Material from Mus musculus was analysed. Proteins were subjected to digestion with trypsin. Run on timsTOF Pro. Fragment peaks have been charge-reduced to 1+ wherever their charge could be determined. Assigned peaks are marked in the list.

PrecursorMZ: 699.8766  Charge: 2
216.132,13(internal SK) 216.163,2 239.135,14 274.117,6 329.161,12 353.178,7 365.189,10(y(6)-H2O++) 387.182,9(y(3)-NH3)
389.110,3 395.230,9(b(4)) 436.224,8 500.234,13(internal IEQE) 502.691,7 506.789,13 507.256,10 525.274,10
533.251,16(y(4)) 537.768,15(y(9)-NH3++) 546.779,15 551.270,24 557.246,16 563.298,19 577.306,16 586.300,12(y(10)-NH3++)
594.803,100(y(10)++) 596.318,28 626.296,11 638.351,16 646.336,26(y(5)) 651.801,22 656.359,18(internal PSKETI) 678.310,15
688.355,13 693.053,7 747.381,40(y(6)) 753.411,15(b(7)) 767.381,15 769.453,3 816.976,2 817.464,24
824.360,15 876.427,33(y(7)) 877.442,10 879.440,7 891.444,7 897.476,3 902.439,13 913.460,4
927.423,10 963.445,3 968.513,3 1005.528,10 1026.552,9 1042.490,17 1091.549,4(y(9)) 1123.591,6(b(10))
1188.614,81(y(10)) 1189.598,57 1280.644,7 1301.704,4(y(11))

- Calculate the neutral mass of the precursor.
  Result 1397.739 Da; calc: (m/z − 1.00728) × 2.

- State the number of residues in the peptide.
  It contains 12 residues.

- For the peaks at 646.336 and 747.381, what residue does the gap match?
  Here the gap is 101.045, a match for threonine (T) with its residue mass of 101.048.

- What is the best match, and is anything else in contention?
  PLPSKETIEQEK
Chance of being right: 0.99

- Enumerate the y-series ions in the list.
  y4, y5, y6, y7, y9, y10 and y11.

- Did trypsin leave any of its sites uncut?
  1, C-terminal to K5.